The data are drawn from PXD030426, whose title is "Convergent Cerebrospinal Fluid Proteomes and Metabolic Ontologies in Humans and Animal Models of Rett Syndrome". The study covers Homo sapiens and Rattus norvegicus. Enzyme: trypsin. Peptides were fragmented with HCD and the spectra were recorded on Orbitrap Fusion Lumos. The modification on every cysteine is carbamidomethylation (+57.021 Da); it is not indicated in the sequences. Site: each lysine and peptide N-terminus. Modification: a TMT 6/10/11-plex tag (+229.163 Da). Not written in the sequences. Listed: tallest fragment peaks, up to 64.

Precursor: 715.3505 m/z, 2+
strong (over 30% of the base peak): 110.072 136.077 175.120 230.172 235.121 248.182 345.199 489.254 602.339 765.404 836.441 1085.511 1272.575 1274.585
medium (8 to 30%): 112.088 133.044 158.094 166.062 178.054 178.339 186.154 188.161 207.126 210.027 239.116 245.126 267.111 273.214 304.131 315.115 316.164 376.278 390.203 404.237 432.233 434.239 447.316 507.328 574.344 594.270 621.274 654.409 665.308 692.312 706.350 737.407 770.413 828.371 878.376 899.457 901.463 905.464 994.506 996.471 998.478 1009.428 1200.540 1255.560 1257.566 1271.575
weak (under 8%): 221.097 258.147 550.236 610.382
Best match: DSGLYACTASR
Match confidence: near certain, 99%
Modified residues: only the fixed ones
Chemical formula: C56[13C]4H97N16[15N]O21S
Species: Homo sapiens
Measured neutral mass: 1428.686 Da
Residues whose order the peaks leave open: T8-S10
Peak assignments: 112.088 imm(R-NH3), 133.044 imm(C(cam)), 136.077 imm(Y), 158.094 y1-NH3, 175.120 y1, 230.172 cleaved tag, 245.126 y2-NH3, 258.147 internal-SGL, 316.164 y3-NH3, 345.199 b1, 404.237 a2, 432.233 b2, 434.239 y4, 489.254 b3, 574.344 a4, 594.270 y5, 602.339 b4, 665.308 y6, 706.350 prec-H2O++, 737.407 a5, 765.404 b5, 828.371 y7, 836.441 b6, 996.471 b7, 998.478 y9, 1085.511 y10